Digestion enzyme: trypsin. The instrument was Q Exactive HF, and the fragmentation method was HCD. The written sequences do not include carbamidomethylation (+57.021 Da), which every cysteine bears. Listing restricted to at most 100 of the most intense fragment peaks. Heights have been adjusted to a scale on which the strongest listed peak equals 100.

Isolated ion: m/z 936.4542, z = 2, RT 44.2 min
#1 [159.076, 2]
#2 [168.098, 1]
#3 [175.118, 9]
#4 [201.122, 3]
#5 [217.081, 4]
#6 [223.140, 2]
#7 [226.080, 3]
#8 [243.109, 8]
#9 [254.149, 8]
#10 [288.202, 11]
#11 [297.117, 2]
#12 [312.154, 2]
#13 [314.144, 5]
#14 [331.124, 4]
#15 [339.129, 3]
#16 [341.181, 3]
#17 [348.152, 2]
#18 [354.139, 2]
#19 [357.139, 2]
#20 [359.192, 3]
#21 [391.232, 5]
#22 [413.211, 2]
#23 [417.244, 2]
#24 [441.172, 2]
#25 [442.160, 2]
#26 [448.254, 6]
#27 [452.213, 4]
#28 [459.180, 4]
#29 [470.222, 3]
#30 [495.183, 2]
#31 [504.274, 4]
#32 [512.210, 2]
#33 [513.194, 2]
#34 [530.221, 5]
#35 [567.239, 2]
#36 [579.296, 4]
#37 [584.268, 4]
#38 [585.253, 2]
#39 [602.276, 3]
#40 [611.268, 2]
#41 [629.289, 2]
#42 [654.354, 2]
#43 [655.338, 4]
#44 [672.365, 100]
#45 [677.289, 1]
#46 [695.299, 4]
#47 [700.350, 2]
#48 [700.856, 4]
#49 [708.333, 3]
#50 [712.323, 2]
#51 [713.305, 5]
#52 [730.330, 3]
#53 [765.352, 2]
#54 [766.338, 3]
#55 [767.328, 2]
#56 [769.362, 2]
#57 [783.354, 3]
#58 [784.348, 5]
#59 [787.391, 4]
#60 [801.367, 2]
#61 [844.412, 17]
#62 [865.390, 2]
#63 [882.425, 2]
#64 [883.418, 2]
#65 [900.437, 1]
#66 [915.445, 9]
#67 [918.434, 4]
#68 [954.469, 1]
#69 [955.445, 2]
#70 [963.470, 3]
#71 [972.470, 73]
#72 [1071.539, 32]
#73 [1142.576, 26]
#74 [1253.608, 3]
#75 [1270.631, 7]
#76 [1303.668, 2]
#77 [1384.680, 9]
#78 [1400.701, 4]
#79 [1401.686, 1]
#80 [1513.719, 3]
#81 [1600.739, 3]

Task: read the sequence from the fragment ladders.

The 2+ precursor ion, m/z 936.4542, has neutral mass 1870.894 Da.

y ions in order from the C-terminus, measured from water plus a proton (19.018):
y1 175.118: +156.100 = R
y2 288.202: +113.084 = L/I
y3 417.244: +129.042 = E
y4 504.274: +87.030 = S
y6 672.365: +168.091 = a mass that would fit A + P
y7 787.391: +115.026 = D
y8 844.412: +57.021 = G
y9 915.445: +71.033 = A
y10 972.470: +57.025 = G
y11 1071.539: +99.069 = V
y12 1142.576: +71.037 = A
y13 1270.631: +128.055 = Q
y14 1384.680: +114.049 = N
y15 1513.719: +129.039 = E
y16 1600.739: +87.020 = S
MH+ minus the last y ion: 271.16 = a gap, not read here

Reading the b ions from the N-terminus, with a proton (1.007) as the start:
b2 159.076: +158.069 = a mass that would fit A + S, or G + T
b4 359.192: +200.116 = a mass that would fit L/I + S, or T + V
b6 602.276: +243.084 = a mass that would fit D + Q, or E + N, or G + W
b7 730.330: +128.054 = Q
b8 801.367: +71.037 = A
b9 900.437: +99.070 = V

Across the two ladders, b 159.076 to the complement of y 1600.739: 113.09 = L/I

Together the steps give <158.069>LSENQAVGAGD<168.091>SELR, with each open stretch written as its mass. Read L as L or I.

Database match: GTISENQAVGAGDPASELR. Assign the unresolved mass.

GT accounts for the 158.069 gap (calc. 158.069).
PA accounts for the 168.091 gap (calc. 168.090).
Whole peptide: calculated 1870.902 Da, measured 1870.894.

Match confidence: 99%
Identified fragments: b(2) = 159.076 | y(1) = 175.118 | int IS = 201.122 | int SE = 217.081 | int NQ = 243.109 | b(3)-H2O = 254.149 | y(2) = 288.202 | int NQA = 314.144 | int SEN = 331.124 | b(4)-H2O = 341.181 | b(4) = 359.192 | int NQAV = 413.211 | y(3) = 417.244 | int SENQ = 459.180 | b(5)-H2O = 470.222 | y(4) = 504.274 | b(6)-H2O = 584.268 | b(6)-NH3 = 585.253 | b(6) = 602.276 | y(6)-H2O = 654.354 | y(6)-NH3 = 655.338 | y(6) = 672.365 | b(7)-H2O = 712.323 | b(7)-NH3 = 713.305 | b(7) = 730.330 | b(8)-H2O = 783.354 | b(8)-NH3 = 784.348 | y(7) = 787.391 | b(8) = 801.367 | y(8) = 844.412 | b(9)-H2O = 882.425 | b(9)-NH3 = 883.418 | b(9) = 900.437 | y(9) = 915.445 | y(10)-NH3 = 955.445 | y(10) = 972.470 | y(11) = 1071.539 | y(12) = 1142.576 | y(13)-NH3 = 1253.608 | y(13) = 1270.631 | y(14) = 1384.680 | y(15) = 1513.719 | y(16) = 1600.739